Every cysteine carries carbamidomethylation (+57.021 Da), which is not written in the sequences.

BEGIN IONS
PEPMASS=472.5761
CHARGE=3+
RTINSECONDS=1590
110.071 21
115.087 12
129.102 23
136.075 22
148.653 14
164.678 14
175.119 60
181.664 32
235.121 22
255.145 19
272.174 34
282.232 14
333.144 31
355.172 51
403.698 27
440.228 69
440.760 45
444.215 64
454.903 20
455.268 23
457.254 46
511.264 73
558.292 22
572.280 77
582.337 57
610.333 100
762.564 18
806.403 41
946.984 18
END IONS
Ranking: {"RPADAVPHDQPGR": 0.98}
Calculated monoisotopic mass: 1414.7066 Da
Precursor mass error: -0.1 ppm
Explained intensity: 60%
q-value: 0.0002
Source protein: ESX-3 secretion system protein EccC3 (eccC3, P9WNA9)
Protein positions: 1009-1021
Species: Mycobacterium tuberculosis
Neutral mass: 1414.706 Da
Stretches of unproven order: R1-D4, Q10-G12
Fragment assignments: immonium H = 110.07 | y(1) = 175.12 | int PH = 235.12 | y(6)++ = 355.17 | y(7)++ = 403.70 | b(4) = 440.23 | y(4) = 457.25 | b(5) = 511.26 | y(5) = 572.28 | a(6) = 582.34 | b(6) = 610.33 | y(7) = 806.40

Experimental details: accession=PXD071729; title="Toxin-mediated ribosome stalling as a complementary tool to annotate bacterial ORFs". Material from Mycobacterium tuberculosis H37Rv was analysed. The peptides come from proteins digested with trypsin. MS instrument: Orbitrap Eclipse.